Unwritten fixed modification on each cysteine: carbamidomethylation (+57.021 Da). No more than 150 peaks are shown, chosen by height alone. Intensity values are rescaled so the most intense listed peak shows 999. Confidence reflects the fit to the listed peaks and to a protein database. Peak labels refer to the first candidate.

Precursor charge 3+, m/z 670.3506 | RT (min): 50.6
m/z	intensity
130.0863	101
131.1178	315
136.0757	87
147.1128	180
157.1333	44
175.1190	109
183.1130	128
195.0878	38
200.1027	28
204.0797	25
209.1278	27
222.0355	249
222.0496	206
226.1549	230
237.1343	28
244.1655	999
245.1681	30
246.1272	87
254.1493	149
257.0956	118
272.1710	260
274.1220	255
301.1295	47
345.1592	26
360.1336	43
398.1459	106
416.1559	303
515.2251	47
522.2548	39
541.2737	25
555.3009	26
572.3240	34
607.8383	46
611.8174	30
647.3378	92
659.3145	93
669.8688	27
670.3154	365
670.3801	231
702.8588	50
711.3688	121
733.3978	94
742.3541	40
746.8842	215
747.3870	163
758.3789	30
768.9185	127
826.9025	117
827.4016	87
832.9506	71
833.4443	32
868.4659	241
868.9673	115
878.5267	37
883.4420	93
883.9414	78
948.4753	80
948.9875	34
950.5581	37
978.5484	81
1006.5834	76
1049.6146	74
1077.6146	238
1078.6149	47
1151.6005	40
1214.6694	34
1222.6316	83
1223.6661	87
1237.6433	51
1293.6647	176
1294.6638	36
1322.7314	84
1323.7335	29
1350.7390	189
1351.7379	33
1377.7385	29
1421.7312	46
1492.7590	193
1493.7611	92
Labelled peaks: 147.1128 (y1 +K), 244.1655 (y2 +P), 522.2548 (y4 +YD), 659.3145 (y5 +H), 758.3789 (y6 +V), 733.3978 (y13^2+), 768.9185 (y14^2+ +A), 832.9506 (y15^2+ +Q), 868.4659 (y16^2+ +A), 948.4753 (y17^2+ +C), 274.1220 (b2 +LC), 345.1592 (b3 +A), 1350.7390 (b13), 883.4420 (b16^2+ +HYD), 130.0863 (y1-NH3), 226.1549 (y2-H2O), 1377.7385 (y12-NH3), 246.1272 (a2), 1322.7314 (a13), 200.1027 (internal AAG), 360.1336 (internal CAQ), 416.1559 (internal HYD), 515.2251 (internal VHYD), 136.0757 (Y immonium), 245.1681 (y2 isotope), 868.9673 (y16^2+ isotope), 883.9414 (b16^2+ isotope), 1323.7335 (a13 isotope), 1351.7379 (b13 isotope)
Leading candidate: LCAQAAGRPVNIVHYDPK (confidence 99%)
Calculated monoisotopic mass: 2008.0313 Da
Precursor mass error: -0.6 ppm
Bond coverage: 10 of 17
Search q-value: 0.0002
Source protein: NAD-dependent epimerase/dehydratase domain-containing protein (KK1_006846, A0A151U4L8)
Position in protein: 311-328
Precursor neutral mass: 2008.030 Da

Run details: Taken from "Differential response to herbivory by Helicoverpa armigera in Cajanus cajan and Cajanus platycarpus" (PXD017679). The analysed material came from Cajanus cajan. The sample: material: leaf. Digest: trypsin. Acquisition instrument: Q Exactive HF.